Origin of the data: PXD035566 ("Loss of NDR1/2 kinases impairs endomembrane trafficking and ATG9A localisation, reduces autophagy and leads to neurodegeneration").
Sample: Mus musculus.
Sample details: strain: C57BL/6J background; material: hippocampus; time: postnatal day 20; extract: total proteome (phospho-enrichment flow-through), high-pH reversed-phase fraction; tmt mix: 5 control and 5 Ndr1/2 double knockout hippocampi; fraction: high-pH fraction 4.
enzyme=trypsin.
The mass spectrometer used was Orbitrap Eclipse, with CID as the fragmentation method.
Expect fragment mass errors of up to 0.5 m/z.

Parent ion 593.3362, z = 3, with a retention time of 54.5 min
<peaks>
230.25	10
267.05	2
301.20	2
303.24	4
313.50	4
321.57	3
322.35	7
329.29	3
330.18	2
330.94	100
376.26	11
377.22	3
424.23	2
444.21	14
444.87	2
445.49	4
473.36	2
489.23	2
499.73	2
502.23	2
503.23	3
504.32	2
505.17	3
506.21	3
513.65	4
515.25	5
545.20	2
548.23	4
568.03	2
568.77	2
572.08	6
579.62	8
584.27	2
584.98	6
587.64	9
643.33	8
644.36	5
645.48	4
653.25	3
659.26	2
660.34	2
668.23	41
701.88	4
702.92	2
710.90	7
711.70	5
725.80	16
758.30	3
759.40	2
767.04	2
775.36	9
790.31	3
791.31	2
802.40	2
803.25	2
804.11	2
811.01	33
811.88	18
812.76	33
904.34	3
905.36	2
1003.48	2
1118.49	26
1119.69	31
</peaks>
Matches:
- [+229.1629]-VDAQFGGVDQRK[+229.1629] [0.99]
Modified residues: a TMT 6/10/11-plex tag on the N-terminus and a TMT 6/10/11-plex tag on K12; Chemical formula: C72[13C]8H130N20[15N]2O23; Precursor error: -1.2 ppm; Share of listed intensity explained: 50%; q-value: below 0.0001; Protein: Tyrosine--tRNA ligase, cytoplasmic (Yars1, Q91WQ3); Residues: 179-190; Species: Mus musculus; Order not shown by the fragments: Q4-F5, Q10-R11
Fragment matches:
- 330.94: y3 2+
- 668.23: y10 2+
- 1118.49: b9
- 725.80: y11 2+
- 444.21: b2
- 376.26: y1
- 775.36: y4
- 587.64: p-H2O 3+
- 515.25: b3
- 701.88: b11 2+
- 790.31: b5
- 904.34: b7
- 329.29: b1
- 377.22: y1 13C
- 660.34: y3
- 301.20: a1
- 905.36: b7 13C
- 791.31: b5 13C
- 1003.48: b8